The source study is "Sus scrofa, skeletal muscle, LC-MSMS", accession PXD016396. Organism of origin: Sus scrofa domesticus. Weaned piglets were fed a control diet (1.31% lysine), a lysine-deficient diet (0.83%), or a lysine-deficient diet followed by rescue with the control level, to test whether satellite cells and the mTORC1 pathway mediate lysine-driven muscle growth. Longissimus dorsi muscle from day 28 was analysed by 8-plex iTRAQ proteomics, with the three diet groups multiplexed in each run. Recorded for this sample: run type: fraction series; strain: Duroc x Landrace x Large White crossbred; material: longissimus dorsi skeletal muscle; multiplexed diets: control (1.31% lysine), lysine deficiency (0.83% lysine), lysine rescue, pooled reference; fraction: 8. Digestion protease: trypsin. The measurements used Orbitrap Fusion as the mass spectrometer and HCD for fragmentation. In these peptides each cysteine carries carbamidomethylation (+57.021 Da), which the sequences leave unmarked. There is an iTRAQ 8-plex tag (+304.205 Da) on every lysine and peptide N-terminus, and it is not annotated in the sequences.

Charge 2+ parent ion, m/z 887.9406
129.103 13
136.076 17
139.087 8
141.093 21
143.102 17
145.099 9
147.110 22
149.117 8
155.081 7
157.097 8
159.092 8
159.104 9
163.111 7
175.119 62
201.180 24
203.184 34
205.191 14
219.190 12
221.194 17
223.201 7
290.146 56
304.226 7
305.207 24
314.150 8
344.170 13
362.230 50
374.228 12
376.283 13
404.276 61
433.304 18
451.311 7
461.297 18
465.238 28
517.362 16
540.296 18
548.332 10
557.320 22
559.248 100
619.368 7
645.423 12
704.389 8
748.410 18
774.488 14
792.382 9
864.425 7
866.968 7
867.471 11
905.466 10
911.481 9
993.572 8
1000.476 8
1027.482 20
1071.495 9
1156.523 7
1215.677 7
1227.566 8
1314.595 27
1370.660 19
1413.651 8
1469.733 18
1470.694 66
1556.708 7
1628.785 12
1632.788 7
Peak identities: y1 +R 175.119, y4 +PVW 557.320, y5 +F 704.389, y6 +C 864.425, y7 +Y 1027.482, y8 +E 1156.523, y9 +A 1227.566, y10 +S 1314.595, y11 +V 1413.651, b1 +G 362.230, b2 +V 461.297, b3 +S 548.332, b4 +A 619.368, b5 +E 748.410, b6 +Y 911.481, b7 +C 1071.495, y2-NH3 344.170, y4-NH3 540.296, a2 433.304, imm. Y 136.076, imm. W 159.092
Proposed peptides: {"GVSAEYCFPVWR": "secure"}
Theoretical neutral mass: 1773.8815 Da; Mass error: -8.4 ppm; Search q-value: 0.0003; Neutral mass: 1773.867 Da